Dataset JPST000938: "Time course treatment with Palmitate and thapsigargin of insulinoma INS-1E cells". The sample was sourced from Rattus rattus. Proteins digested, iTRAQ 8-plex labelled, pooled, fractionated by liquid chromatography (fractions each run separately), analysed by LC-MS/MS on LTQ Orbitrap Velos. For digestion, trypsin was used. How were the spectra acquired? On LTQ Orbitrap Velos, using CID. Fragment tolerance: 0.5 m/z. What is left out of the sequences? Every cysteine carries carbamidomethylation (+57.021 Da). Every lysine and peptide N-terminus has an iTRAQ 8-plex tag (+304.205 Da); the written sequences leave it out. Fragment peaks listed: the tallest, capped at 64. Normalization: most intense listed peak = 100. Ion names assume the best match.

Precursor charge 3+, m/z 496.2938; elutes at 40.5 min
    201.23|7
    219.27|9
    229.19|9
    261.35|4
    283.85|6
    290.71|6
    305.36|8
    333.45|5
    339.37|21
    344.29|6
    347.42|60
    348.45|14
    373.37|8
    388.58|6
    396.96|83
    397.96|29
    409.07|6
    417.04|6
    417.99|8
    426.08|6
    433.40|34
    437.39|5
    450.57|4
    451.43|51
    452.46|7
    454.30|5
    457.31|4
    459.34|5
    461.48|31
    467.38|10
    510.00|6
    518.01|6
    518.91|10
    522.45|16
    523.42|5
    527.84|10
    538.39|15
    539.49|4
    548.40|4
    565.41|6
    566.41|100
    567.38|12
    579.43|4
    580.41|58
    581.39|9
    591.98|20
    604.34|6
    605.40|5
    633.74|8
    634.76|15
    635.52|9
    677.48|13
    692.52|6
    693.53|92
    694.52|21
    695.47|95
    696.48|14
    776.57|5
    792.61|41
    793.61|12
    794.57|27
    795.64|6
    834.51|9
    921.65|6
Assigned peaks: 451.43 (y1), 566.41 (y2), 283.85 (y2^2), 695.47 (y3), 794.57 (y4), 454.30 (y5^2), 527.84 (y6^2), 433.40 (b1), 580.41 (b2), 693.53 (b3), 347.42 (b3^2), 792.61 (b4), 396.96 (b4^2), 921.65 (b5), 461.48 (b5^2), 548.40 (y2-H2O), 677.48 (y3-H2O), 776.57 (y4-H2O), 518.91 (b6^2 or y6-H2O^2), 567.38 (y2+i), 581.39 (b2+i), 694.52 (b3+i), 696.48 (y3+i), 793.61 (b4+i), 795.64 (y4+i)
What it could be:
1. QFLVEDK - firm
PTMs: only the fixed ones
Molecular formula: C54[13C]14H111N15[15N]2O19
Backbone bonds with an ion: 6 of 6
Neutral mass: 1485.860 Da
Stretches of unproven order: none